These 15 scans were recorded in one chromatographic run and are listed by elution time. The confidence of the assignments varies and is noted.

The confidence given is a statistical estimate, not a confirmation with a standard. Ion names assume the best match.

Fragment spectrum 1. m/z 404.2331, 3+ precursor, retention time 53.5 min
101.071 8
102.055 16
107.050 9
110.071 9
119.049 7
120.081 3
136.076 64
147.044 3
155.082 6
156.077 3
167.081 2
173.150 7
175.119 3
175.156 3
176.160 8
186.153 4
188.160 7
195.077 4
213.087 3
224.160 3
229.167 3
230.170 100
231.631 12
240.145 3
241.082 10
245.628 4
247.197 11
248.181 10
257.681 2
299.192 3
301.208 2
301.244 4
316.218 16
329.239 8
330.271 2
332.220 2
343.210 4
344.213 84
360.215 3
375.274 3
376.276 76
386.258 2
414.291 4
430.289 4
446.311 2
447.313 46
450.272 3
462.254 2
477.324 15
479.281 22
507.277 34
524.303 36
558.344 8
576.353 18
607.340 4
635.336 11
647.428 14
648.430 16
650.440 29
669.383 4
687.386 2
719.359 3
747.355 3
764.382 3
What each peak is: 376.28 is y1 +K[TMT6plex] | 447.31 is y2 +A | 224.16 is y2(2+) | 576.35 is y3 +E | 344.21 is b2 +[TMT6plex]-GG | 507.28 is b3 +Y | 635.34 is b4 +Q | 764.38 is b5 +E | 430.29 is y2-NH3 | 558.34 is y3-H2O | 687.39 is y4-NH3 | 747.36 is b5-NH3 | 316.22 is a2 | 479.28 is a3 | 607.34 is a4 | 101.07 is imm. Q | 102.06 is imm. E | 136.08 is imm. Y | 230.17 is tag ion
ID: [TMT6plex]-GGYQEAK[TMT6plex] (95%)
Formula: C48[13C]8H89N11[15N]2O16
Precursor mass error: +1.3 ppm
Measured neutral mass: 1209.677 Da
Specificity: one end was not made by the enzyme

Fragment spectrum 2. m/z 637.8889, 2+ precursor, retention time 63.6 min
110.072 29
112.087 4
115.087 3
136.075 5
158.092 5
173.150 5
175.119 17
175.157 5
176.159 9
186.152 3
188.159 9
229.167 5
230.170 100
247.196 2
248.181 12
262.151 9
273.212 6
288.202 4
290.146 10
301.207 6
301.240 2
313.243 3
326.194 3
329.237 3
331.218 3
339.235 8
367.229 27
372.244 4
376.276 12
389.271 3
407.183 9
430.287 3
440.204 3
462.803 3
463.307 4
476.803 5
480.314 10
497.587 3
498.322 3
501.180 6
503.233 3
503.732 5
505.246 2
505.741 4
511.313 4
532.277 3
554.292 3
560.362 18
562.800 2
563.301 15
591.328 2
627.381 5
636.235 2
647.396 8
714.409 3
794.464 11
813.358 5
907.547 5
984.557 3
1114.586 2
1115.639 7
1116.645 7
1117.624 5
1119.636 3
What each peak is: 376.28 is y1 +K[TMT6plex] | 463.31 is y2 +S | 560.36 is y3 +P | 647.40 is y4 +S | 794.46 is y5 +F | 907.55 is y6 +I | 367.23 is b1 +[TMT6plex]-H | 480.31 is b2 +I | 627.38 is b3 +F | 714.41 is b4 +S | 339.24 is a1 | 110.07 is imm. H | 230.17 is tag ion
ID: [TMT6plex]-HIFSPSK[TMT6plex] selected as M+1 (99%)
Formula: C54[13C]8H98N12[15N]2O14
Measured neutral mass: 1273.763 Da (M+1 peak)

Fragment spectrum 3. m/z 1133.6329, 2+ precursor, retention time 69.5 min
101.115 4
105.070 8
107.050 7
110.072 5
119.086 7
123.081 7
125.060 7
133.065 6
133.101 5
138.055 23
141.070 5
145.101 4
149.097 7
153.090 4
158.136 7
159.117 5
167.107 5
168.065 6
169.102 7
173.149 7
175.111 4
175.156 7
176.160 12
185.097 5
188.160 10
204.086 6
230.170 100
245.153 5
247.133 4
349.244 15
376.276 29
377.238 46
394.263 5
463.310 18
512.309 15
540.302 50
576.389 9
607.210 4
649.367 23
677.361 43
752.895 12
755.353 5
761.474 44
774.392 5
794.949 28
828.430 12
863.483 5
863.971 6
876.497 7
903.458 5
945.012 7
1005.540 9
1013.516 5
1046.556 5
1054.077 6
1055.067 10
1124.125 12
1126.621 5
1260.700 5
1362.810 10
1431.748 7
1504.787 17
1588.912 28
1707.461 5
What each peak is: 376.28 is y1 +K[TMT6plex] | 463.31 is y2 +S | 576.39 is y3 +L | 761.47 is y5 +GQ | 876.50 is y6 +D | 1005.54 is y7 +E | 1362.81 is y8 +K[TMT6plex] | 1588.91 is y10 +PE | 794.95 is y10(2+) | 863.48 is y11(2+) +H | 945.01 is y12(2+) +Y | 377.24 is b1 +[TMT6plex]-F | 540.30 is b2 +Y | 677.36 is b3 +H | 903.46 is b5 +PE | 1260.70 is b6 +K[TMT6plex] | 1504.79 is b8 +ED | 752.90 is b8(2+) | 349.24 is a1 | 512.31 is a2 | 649.37 is a3 | 1124.13 is parent-H2O(2+) | 828.43 is int. PEK[TMT6plex]ED | 110.07 is imm. H | 230.17 is tag ion
ID: [TMT6plex]-FYHPEK[TMT6plex]EDGQLSK[TMT6plex] selected as M+1 (99%)
Formula: C95[13C]12H164N21[15N]3O29
Measured neutral mass: 2265.251 Da (M+1 peak)

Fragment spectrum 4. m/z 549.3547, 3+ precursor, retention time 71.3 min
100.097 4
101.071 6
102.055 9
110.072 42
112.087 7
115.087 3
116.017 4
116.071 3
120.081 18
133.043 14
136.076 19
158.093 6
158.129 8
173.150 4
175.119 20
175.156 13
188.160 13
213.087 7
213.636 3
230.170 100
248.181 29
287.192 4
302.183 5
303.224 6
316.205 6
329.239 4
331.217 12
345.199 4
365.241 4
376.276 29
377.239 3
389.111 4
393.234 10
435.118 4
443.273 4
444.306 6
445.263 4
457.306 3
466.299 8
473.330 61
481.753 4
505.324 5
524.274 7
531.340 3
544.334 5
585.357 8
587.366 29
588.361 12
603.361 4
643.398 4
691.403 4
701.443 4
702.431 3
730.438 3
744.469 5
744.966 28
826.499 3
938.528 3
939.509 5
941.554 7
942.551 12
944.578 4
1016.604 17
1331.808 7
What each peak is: 376.28 is y1 +K[TMT6plex] | 473.33 is y2 +P | 331.22 is b1 +[TMT6plex]-T | 444.31 is b2 +L | 531.34 is b3 +S | 588.36 is b4 +G | 701.44 is b5 +L | 587.37 is b7(2+) +K[TMT6plex]D | 303.22 is a1 | 643.40 is int. GLK[TMT6plex]D | 230.17 is tag ion
ID: [TMT6plex]-TLSGLK[TMT6plex]DPK[TMT6plex] (99%)
Formula: C66[13C]12H135N14[15N]3O20
Precursor mass error: +2.4 ppm
Measured neutral mass: 1645.042 Da
Specificity: one end was not made by the enzyme

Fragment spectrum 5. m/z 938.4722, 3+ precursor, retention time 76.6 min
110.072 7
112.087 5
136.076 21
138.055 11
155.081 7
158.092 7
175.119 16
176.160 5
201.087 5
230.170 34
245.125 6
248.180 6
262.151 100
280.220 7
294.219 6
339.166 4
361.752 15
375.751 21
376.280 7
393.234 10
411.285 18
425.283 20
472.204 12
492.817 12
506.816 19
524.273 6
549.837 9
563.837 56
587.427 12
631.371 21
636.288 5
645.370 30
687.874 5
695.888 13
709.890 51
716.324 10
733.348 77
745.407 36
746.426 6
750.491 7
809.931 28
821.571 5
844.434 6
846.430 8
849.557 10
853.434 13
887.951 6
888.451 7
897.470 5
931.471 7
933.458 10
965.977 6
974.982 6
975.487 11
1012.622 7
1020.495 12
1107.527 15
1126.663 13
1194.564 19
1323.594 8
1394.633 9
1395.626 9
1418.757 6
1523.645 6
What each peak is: 175.12 is y1 +R | 262.15 is y2 +S | 636.29 is y6 | 733.35 is y7 +P | 846.43 is y8 +I | 933.46 is y9 +S | 1020.50 is y10 +S | 1107.53 is y11 +S | 1194.56 is y12 +S | 1323.59 is y13 +E | 1394.63 is y14 +A | 587.43 is b1 +[TMT6plex]-K[TMT6plex] | 294.22 is b1(2+) | 750.49 is b2 +Y | 375.75 is b2(2+) | 849.56 is b3 +V | 425.28 is b3(2+) | 1012.62 is b4 +Y | 506.82 is b4(2+) | 1126.66 is b5 +N | 563.84 is b5(2+) | 645.37 is b6(2+) +Y | 1418.76 is b7 +E | 709.89 is b7(2+) | 745.41 is b8(2+) +A | 809.93 is b9(2+) +E | 158.09 is y1-NH3 | 245.13 is y2-NH3 | 716.32 is y7-NH3 | 844.43 is b10-H2O(2+) | 887.95 is b11-H2O(2+) | 888.45 is b11-NH3(2+) | 931.47 is b12-H2O(2+) | 974.98 is b13-H2O(2+) | 975.49 is b13-NH3(2+) | 821.57 is a3 | 155.08 is int. PG | 201.09 is int. EA | 472.20 is int. PGTTD | 112.09 is imm. R-NH3 | 136.08 is imm. Y | 230.17 is tag ion | 1395.63 is y14 isotope
ID: [TMT6plex]-K[TMT6plex]YVYNYEAESSSSIPGTTDSR selected as M+1 (99%)
Formula: C117[13C]8H192N28[15N]2O43
Measured neutral mass: 2812.395 Da (M+1 peak)

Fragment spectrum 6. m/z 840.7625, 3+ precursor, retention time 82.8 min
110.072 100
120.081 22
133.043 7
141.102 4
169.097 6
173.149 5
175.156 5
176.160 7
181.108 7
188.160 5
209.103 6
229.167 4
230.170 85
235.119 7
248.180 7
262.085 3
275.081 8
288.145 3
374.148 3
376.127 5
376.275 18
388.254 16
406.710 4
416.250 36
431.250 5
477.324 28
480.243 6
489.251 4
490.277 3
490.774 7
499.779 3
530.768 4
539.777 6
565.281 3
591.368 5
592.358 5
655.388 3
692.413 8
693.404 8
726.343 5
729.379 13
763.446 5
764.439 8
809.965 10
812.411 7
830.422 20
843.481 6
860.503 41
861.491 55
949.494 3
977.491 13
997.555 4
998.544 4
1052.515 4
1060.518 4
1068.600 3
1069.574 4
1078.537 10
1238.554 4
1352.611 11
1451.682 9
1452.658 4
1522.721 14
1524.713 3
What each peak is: 376.28 is y1 +K[TMT6plex] | 477.32 is y2 +T | 592.36 is y3 +N[Deamidated] | 693.40 is y4 +T | 764.44 is y5 +A | 861.49 is y6 +P | 431.25 is y6(2+) | 998.54 is y7 +H | 499.78 is y7(2+) | 1069.57 is y8 +A | 416.25 is b1 +[TMT6plex]-W | 729.38 is b4 +PSE | 830.42 is b5 +T | 977.49 is b6 +F | 1078.54 is b7 +T | 1238.55 is b8 +C[Carbamidomethyl] | 1352.61 is b9 +N | 1451.68 is b10 +V | 1522.72 is b11 +A | 843.48 is y6-H2O | 490.77 is y7-H2O(2+) | 812.41 is b5-H2O | 1060.52 is b7-H2O | 388.25 is a1 | 949.49 is a6 | 141.10 is int. PA-CO | 169.10 is int. PA | 181.11 is int. AH-CO | 209.10 is int. AH | 235.12 is int. HP | 262.09 is int. TC[Carbamidomethyl] | 275.08 is int. C[Carbamidomethyl]N | 374.15 is int. C[Carbamidomethyl]NV | 376.13 is int. TC[Carbamidomethyl]N | 110.07 is imm. H | 120.08 is imm. F | 133.04 is imm. C(cam) | 230.17 is tag ion
ID: [TMT6plex]-WPSETFTC[Carbamidomethyl]NVAHPATN[Deamidated]TK[TMT6plex] (40%); alternatively [TMT6plex]-WPSETFTC[Carbamidomethyl]NVAHPATNTK[TMT6plex] selected as M+1 (35%)
A deamidated peptide is hard to tell from a heavier isotope of the unmodified one.
Measured neutral mass: 2519.266 Da

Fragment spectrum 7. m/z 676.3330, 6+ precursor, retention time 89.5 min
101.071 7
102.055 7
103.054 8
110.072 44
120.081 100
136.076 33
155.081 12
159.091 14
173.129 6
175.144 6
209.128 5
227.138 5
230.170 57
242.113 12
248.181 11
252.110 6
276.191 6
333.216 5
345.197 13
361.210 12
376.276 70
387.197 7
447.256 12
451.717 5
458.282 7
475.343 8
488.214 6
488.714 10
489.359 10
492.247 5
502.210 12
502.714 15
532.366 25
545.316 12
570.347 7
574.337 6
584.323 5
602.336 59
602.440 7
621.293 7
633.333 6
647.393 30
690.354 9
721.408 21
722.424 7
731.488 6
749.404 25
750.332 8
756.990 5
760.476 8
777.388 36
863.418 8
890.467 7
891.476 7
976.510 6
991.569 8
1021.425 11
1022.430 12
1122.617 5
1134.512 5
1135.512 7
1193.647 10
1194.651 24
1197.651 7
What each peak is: 376.28 is y1 +K[TMT6plex] | 475.34 is y2 +V | 532.37 is y3 +G | 647.39 is y4 +N[Deamidated] | 760.48 is y5 +I | 345.20 is b1 +[TMT6plex]-D | 458.28 is b2 +L | 545.32 is b3 +S | 602.34 is b4 +G | 749.40 is b5 +F | 584.32 is b4-H2O | 574.34 is a4 | 721.41 is a5 | 155.08 is int. PG | 242.11 is int. PGS | 252.11 is int. HN | 101.07 is imm. Q | 102.06 is imm. E | 110.07 is imm. H | 120.08 is imm. F | 136.08 is imm. Y | 230.17 is tag ion
ID: [TMT6plex]-DLSGFPGSLNQQEEDDRDC[Carbamidomethyl]VHHHNIYIN[Deamidated]GVK[TMT6plex] (90%)
Formula: C168[13C]8H268N48[15N]2O58S
Precursor mass error: +1.4 ppm
Measured neutral mass: 4051.954 Da

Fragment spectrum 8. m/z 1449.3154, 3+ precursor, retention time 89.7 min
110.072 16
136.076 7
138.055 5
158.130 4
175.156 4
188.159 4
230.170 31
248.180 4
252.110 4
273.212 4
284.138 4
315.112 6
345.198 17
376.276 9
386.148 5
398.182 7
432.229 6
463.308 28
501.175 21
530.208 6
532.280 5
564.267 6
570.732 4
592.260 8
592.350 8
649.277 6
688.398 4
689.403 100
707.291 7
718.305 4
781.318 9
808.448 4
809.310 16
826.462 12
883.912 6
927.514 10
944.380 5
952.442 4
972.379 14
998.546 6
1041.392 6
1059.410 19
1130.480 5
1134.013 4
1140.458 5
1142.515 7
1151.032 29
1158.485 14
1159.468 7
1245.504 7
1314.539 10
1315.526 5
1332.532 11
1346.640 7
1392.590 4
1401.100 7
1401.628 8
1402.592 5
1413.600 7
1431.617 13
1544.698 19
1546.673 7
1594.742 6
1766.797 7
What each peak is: 376.28 is y1 +K[TMT6plex] | 463.31 is y2 +S | 592.35 is y3 +E | 689.40 is y4 +P | 826.46 is y5 +H | 927.51 is y6 +T | 998.55 is y7 +A | 1346.64 is y10 +SC[Carbamidomethyl]T | 1766.80 is y14 | 883.91 is y14(2+) | 952.44 is y15(2+) +H | 1151.03 is y18(2+) +PWN | 1401.10 is y23(2+) | 345.20 is b1 +[TMT6plex]-D | 432.23 is b2 +S | 592.26 is b3 +C[Carbamidomethyl] | 649.28 is b4 +G | 809.31 is b5 +C[Carbamidomethyl] | 972.38 is b6 +Y | 1059.41 is b7 +S | 1158.49 is b8 +V | 1245.50 is b9 +S | 1332.53 is b10 +S | 1431.62 is b11 +V | 1544.70 is b12 +L | 808.45 is y5-H2O | 1142.52 is y18-NH3(2+) | 1392.59 is y23-NH3(2+) | 1041.39 is b7-H2O | 1140.46 is b8-H2O | 1314.54 is b10-H2O | 1413.60 is b11-H2O | 564.27 is a3 | 781.32 is a5 | 944.38 is a6 | 1130.48 is a8 | 252.11 is int. NH | 284.14 is int. PW | 315.11 is int. PGC[Carbamidomethyl] | 386.15 is int. PGC[Carbamidomethyl]A | 398.18 is int. PWN | 501.18 is int. PGC[Carbamidomethyl]AD | 707.29 is int. PWNHGD | 110.07 is imm. H | 136.08 is imm. Y | 230.17 is tag ion
ID: [TMT6plex]-DSC[Carbamidomethyl]GC[Carbamidomethyl]YSVSSVLPGC[Carbamidomethyl]ADPWNHGDTFSC[Carbamidomethyl]TATHPESK[TMT6plex] selected as M+1 (99%)
Formula: C177[13C]8H276N48[15N]2O63S4
Measured neutral mass: 4344.924 Da (M+1 peak)

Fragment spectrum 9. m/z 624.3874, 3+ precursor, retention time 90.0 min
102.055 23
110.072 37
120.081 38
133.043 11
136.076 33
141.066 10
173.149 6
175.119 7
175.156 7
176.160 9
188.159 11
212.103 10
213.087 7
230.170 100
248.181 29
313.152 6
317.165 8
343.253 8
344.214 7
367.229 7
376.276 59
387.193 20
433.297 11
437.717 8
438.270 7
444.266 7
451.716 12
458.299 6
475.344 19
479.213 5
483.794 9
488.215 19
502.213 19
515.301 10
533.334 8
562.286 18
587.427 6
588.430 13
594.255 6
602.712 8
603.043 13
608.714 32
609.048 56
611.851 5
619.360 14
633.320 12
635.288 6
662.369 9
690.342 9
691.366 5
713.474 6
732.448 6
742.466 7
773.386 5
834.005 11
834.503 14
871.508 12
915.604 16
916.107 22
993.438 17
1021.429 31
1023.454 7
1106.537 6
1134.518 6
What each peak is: 376.28 is y1 +K[TMT6plex] | 475.34 is y2 +V | 588.43 is y3 +I | 343.25 is b1 +[TMT6plex]-I | 742.47 is b5 | 871.51 is b6 +E | 102.06 is imm. E | 230.17 is tag ion
ID: [TMT6plex]-ILGTQEPTNVIVK[TMT6plex] selected as M+1 (85%)
Formula: C79[13C]8H150N18[15N]2O24
Measured neutral mass: 1870.140 Da (M+1 peak)

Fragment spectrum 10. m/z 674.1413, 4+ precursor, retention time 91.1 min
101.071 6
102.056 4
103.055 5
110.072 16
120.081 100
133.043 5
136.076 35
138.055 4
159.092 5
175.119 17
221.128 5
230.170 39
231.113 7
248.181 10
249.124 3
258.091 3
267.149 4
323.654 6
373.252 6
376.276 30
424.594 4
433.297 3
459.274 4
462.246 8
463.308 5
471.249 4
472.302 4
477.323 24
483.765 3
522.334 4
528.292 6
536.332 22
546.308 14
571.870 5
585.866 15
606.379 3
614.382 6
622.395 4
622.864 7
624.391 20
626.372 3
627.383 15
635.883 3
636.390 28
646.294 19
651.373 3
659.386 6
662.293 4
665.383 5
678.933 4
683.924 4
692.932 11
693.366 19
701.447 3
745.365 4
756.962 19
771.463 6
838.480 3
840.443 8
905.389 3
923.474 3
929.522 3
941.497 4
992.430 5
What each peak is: 376.28 is y1 +K[TMT6plex] | 477.32 is y2 +T | 624.39 is y3 +F | 771.46 is y4 +F | 929.52 is y6 +GT | 373.25 is b3(2+) +[TMT6plex]-TGK[TMT6plex] | 472.30 is b5(2+) +PT | 536.33 is b6(2+) +Q | 585.87 is b7(2+) +V | 636.39 is b8(2+) +T | 692.93 is b9(2+) +I | 756.96 is b10(2+) +Q | 606.38 is y3-H2O | 627.38 is b8-H2O(2+) | 683.92 is b9-H2O(2+) | 221.13 is int. TF-CO | 231.11 is int. TF-H2O | 249.12 is int. TF | 101.07 is imm. Q | 120.08 is imm. F | 136.08 is imm. Y | 230.17 is tag ion
ID: [TMT6plex]-TGK[TMT6plex]PTQVTIQYSGTFFTK[TMT6plex] selected as M+2 (99%)
Formula: C116[13C]12H202N25[15N]3O34
Measured neutral mass: 2692.536 Da (M+2 peak)

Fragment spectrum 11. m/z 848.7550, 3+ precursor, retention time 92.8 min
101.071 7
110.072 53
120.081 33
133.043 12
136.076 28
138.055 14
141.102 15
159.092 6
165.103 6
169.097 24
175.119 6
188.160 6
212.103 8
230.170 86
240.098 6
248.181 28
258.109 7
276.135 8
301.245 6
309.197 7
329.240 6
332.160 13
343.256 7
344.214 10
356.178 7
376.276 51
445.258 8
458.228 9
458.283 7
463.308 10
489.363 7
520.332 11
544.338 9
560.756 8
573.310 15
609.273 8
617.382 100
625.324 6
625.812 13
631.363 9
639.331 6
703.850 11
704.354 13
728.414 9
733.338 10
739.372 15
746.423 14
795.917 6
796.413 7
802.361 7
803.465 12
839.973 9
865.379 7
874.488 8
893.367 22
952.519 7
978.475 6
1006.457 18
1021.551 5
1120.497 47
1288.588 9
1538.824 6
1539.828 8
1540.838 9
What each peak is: 376.28 is y1 +K[TMT6plex] | 463.31 is y2 +S | 520.33 is y3 +G | 617.38 is y4 +P | 309.20 is y4(2+) | 746.42 is y5 +E | 874.49 is y6 +Q | 1021.55 is y7 +F | 329.24 is b1 +[TMT6plex]-V | 458.28 is b2 +E | 573.31 is b3 +D | 733.34 is b4 +C[Carbamidomethyl] | 893.37 is b5 +C[Carbamidomethyl] | 1006.46 is b6 +L | 1120.50 is b7 +N | 1288.59 is b9 +PA | 728.41 is y5-H2O | 301.25 is a1 | 865.38 is a5 | 141.10 is int. PA-CO | 169.10 is int. PA | 212.10 is int. NP | 240.10 is int. QE-H2O | 258.11 is int. QE | 276.14 is int. FQ | 332.16 is int. PAY | 101.07 is imm. Q | 120.08 is imm. F | 133.04 is imm. C(cam) | 136.08 is imm. Y | 230.17 is tag ion
ID: [TMT6plex]-VEDC[Carbamidomethyl]C[Carbamidomethyl]LNPAYAFQEPGSK[TMT6plex] selected as M+1 (99%)
Formula: C105[13C]8H173N25[15N]2O35S2
Measured neutral mass: 2543.243 Da (M+1 peak)

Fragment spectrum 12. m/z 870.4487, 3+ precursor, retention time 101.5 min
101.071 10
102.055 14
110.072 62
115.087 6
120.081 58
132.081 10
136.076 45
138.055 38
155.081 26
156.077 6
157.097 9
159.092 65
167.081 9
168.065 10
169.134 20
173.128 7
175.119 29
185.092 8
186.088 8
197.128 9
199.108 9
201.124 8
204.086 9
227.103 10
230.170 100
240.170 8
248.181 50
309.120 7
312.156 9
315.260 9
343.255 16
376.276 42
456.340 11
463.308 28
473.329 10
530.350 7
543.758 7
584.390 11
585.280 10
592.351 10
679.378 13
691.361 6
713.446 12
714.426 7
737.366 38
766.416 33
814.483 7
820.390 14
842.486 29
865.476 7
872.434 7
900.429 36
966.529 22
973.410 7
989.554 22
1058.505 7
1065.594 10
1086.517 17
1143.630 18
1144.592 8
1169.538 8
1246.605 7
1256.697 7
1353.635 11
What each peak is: 175.12 is y1 +R | 973.41 is y8 | 1169.54 is y10 +PV | 585.28 is y10(2+) | 1353.64 is y12 +PS | 343.26 is b1 +[TMT6plex]-L | 456.34 is b2 +L | 584.39 is b3 +Q | 713.45 is b4 +E | 842.49 is b5 +E | 989.55 is b6 +F | 1143.63 is b8 +PG | 1256.70 is b9 +I | 156.08 is y2-NH3(2+) | 315.26 is a1 | 312.16 is int. PVD | 101.07 is imm. Q | 102.06 is imm. E | 110.07 is imm. H | 120.08 is imm. F | 230.17 is tag ion
ID: [TMT6plex]-LLQEEFPGIPSPVDAAVEC[Carbamidomethyl]H[Oxidation]R (60%); alternatively [TMT6plex]-LLQEEFPGIPSP[Oxidation]VDAAVEC[Carbamidomethyl]HR (5%)
Too few site-determining ions to place the modification firmly.
Measured neutral mass: 2608.324 Da

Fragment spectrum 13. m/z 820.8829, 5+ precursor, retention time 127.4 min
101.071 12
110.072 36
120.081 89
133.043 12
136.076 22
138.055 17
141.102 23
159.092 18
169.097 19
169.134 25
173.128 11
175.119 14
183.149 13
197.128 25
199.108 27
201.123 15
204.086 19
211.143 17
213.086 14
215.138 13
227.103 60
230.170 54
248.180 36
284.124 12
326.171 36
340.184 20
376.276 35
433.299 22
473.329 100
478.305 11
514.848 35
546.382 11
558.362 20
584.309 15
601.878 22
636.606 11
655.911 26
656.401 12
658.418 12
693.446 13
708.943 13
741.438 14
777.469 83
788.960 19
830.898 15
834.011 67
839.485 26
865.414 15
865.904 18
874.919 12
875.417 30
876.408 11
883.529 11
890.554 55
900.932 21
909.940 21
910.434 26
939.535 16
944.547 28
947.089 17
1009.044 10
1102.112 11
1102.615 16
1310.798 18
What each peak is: 376.28 is y1 +K[TMT6plex] | 473.33 is y2 +P | 558.36 is y6(2+) | 601.88 is y7(2+) +S | 658.42 is y8(2+) +L | 708.94 is y9(2+) +T | 788.96 is y10(2+) +C[Carbamidomethyl] | 839.49 is y11(2+) +T | 939.54 is y13(2+) +SL | 514.85 is b5(2+) | 777.47 is b10(2+) | 834.01 is b11(2+) +L | 890.55 is b12(2+) +L | 947.09 is b13(2+) +L | 101.07 is imm. Q | 133.04 is imm. C(cam) | 230.17 is tag ion
ID: [TMT6plex]-LSLQK[TMT6plex]PALEDLLLGSNASLTC[Carbamidomethyl]TLSGLK[TMT6plex]DPK[TMT6plex] selected as M+1 (55%); alternatively [TMT6plex]-LSLQK[TMT6plex]PALEDLLLGSN[Deamidated]ASLTC[Carbamidomethyl]TLSGLK[TMT6plex]DPK[TMT6plex] (35%)
A deamidated peptide is hard to tell from a heavier isotope of the unmodified one.
Measured neutral mass: 4099.378 Da (M+1 peak)

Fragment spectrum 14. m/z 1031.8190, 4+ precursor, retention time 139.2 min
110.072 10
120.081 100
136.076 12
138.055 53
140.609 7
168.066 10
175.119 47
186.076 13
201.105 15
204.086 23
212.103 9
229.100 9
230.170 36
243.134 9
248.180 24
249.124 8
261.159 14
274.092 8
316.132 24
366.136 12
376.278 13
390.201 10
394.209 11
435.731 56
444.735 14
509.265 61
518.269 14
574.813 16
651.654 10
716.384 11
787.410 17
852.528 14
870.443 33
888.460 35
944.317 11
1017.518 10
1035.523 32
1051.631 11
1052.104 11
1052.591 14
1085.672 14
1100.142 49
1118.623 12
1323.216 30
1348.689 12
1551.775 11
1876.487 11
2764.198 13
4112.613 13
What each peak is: 175.12 is y1 +R | 1085.67 is y9 | 852.53 is y12(2+) +FNK[TMT6plex] | 1051.63 is y16(2+) | 1100.14 is y17(2+) +P | 716.38 is b6 | 787.41 is b7 +A | 888.46 is b8 +T | 1035.52 is b9 +F | 1348.69 is b12 +LEA | 870.44 is b8-H2O | 1017.52 is b9-H2O | 316.13 is int. SMP | 390.20 is int. FLE | 120.08 is imm. F | 230.17 is tag ion
ID: [TMT6plex]-GTEAAGATFLEAIPM[Oxidation]SMPPSVDFNK[TMT6plex]PFLIIIVDR selected as M+2 (40%); alternatively [TMT6plex]-GTEAAGATFLEAIPMSM[Oxidation]PPSVDFNK[TMT6plex]PFLIIIVDR selected as M+2 (40%); alternatively [TMT6plex]-GTEAAGATFLEAIP[Oxidation]MSMPPSVDFNK[TMT6plex]PFLIIIVDR selected as M+2 (5%)
Too few site-determining ions to place the modification firmly.
Measured neutral mass: 4123.247 Da (M+2 peak)

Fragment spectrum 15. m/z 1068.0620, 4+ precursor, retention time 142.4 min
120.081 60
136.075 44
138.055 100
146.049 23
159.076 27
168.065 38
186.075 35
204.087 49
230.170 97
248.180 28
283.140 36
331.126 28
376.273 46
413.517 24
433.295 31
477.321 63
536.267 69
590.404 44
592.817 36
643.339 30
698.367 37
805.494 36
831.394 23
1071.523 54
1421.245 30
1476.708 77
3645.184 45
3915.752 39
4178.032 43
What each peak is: 376.27 is y1 +K[TMT6plex] | 477.32 is y2 +T | 590.40 is y3 +L | 805.49 is y6 +GSA | 643.34 is b3 +[TMT6plex]-HFE | 1071.52 is b7 | 536.27 is b7(2+) | 1476.71 is b10 +IYE | 159.08 is int. AS | 283.14 is int. PQG | 331.13 is int. TND | 120.08 is imm. F | 136.08 is imm. Y | 230.17 is tag ion
ID: [TMT6plex]-HFEIEADIYEPQGISTLDAEASFITNDLLGSALTK[TMT6plex] selected as M+2 (55%)
Measured neutral mass: 4268.219 Da (M+2 peak)

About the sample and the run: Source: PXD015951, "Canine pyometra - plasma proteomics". Taxon: Canis lupus familiaris. Sample details: material: blood plasma. Protein cleavage by trypsin. Data acquired on Q Exactive Plus.